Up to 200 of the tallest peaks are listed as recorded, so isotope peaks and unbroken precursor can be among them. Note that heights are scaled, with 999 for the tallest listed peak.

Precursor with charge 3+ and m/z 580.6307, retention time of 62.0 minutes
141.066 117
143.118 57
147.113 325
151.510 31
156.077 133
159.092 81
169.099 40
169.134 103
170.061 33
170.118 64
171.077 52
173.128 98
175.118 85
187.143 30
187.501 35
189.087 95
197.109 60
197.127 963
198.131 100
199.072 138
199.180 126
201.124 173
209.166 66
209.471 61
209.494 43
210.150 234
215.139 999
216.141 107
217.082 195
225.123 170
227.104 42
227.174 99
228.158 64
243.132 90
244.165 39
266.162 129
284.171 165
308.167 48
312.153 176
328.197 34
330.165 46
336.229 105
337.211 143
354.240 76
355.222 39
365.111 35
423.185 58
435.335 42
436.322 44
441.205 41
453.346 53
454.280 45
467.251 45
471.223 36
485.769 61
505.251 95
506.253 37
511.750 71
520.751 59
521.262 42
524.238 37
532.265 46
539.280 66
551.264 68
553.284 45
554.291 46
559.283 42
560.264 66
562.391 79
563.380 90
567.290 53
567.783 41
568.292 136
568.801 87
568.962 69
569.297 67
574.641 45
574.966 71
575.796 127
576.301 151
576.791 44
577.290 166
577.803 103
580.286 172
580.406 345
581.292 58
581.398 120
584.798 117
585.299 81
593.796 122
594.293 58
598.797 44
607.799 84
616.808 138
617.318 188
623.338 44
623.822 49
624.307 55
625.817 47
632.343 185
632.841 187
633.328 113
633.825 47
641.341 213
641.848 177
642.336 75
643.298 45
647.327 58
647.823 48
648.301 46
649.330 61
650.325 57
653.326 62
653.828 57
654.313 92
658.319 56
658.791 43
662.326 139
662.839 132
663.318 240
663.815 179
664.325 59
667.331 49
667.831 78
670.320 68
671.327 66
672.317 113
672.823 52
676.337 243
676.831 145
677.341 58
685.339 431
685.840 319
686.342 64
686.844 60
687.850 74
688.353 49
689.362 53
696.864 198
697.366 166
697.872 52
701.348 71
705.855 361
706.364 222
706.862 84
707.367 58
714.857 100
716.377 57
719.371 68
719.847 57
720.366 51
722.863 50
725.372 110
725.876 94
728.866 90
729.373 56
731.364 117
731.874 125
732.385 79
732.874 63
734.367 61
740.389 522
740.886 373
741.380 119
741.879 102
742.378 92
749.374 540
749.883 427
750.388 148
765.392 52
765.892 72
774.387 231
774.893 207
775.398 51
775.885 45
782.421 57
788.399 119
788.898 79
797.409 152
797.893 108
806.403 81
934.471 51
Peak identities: none made
First choice: no peptide assigned

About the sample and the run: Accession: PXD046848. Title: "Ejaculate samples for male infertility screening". The sample was sourced from Homo sapiens. Recorded for this sample: material: seminal plasma; clinical group: healthy normozoospermic fertile. Proteins were cut into peptides with trypsin. These spectra were measured on Q Exactive HF.